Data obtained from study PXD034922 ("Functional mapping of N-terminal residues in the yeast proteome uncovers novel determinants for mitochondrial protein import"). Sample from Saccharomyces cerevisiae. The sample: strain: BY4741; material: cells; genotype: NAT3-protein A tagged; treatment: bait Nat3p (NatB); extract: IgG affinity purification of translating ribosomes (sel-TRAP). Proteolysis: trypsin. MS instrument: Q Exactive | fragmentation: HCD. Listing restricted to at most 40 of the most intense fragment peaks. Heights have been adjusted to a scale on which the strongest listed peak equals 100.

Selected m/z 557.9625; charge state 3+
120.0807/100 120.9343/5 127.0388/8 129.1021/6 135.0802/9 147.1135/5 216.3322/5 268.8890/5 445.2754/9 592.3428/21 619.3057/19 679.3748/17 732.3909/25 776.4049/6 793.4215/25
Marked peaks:
imm(F): 120.0807
y7: 793.4215
b6: 732.3909
y5: 592.3428
b5: 619.3057
y6: 679.3748
y4: 445.2754
y1-H2O: 129.1021
y1: 147.1135
Peptide: KDVFELFNSFGQLK, 0.99
PTMs: none
Chemical formula: C79H118N18O22
Theoretical neutral mass: 1670.8668 Da
Mass error: -0.7 ppm
Matched intensity: 86%
Bond coverage: 7 of 13
Source protein: Multiple RNA-binding domain-containing protein 1 (MRD1, Q06106)
Location: 777-790
Taxon: Saccharomyces cerevisiae
Observed mass: 1670.866 Da
Residues whose order the peaks leave open: K1-E5, G11-L13